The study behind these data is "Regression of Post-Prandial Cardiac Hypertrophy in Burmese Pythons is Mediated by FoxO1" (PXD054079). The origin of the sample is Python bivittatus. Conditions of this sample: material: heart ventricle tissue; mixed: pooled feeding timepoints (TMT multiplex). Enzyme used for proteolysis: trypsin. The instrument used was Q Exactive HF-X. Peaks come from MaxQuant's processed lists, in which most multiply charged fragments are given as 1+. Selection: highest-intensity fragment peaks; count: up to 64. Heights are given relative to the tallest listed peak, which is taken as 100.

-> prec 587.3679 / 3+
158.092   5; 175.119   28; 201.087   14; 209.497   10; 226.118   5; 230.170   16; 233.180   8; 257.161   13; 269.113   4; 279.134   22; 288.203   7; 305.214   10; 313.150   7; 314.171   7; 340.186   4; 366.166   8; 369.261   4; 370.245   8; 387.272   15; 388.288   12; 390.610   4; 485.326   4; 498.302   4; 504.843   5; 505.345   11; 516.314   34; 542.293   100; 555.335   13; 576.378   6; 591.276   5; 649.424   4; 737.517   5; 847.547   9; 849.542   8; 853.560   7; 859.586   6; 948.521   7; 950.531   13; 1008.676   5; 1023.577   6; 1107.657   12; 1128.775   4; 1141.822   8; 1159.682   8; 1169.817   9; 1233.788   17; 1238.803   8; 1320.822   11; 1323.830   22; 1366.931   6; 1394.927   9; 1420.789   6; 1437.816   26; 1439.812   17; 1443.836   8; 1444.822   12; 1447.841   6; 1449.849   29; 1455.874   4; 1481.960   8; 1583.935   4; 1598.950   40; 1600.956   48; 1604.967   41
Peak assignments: none made
Likeliest peptide: no confident match
Precursor neutral mass: 1759.082 Da